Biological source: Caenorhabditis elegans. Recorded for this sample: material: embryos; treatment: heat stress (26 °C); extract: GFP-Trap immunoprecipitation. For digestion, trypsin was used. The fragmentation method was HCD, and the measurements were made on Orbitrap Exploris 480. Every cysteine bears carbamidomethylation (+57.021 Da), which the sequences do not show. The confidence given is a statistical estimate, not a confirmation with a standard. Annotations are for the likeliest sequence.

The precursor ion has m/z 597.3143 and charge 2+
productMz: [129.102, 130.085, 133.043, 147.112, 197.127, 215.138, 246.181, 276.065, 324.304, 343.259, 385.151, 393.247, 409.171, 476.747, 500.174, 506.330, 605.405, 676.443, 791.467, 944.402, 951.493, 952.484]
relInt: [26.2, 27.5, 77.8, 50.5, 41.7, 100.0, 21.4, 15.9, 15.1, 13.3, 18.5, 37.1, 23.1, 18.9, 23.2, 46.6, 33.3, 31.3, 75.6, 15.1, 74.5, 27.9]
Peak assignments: 215.138 (a2), 133.043 (imm(C(cam))), 791.467 (y7), 951.493 (y8), 147.112 (y1), 506.330 (y4), 393.247 (y3), 605.405 (y5), 676.443 (y6), 130.085 (y1-NH3), 129.102 (y1-H2O), 500.174 (b4-H2O), 246.181 (y2), 385.151 (b3-H2O), 276.065 (int. CD)
What it could be:
  ELCDAVLFVK - 99%
Elemental formula: C54H88N12O16S; Monoisotopic mass: 1192.6162 Da; Error: -1.8 ppm; Explained intensity: 81%; Backbone bonds with an ion: 8 of 9; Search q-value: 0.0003; Protein: BTB domain-containing protein (ivns-1, Q21854); Residues: 92-101; Organism: Caenorhabditis elegans; Observed mass: 1192.614 Da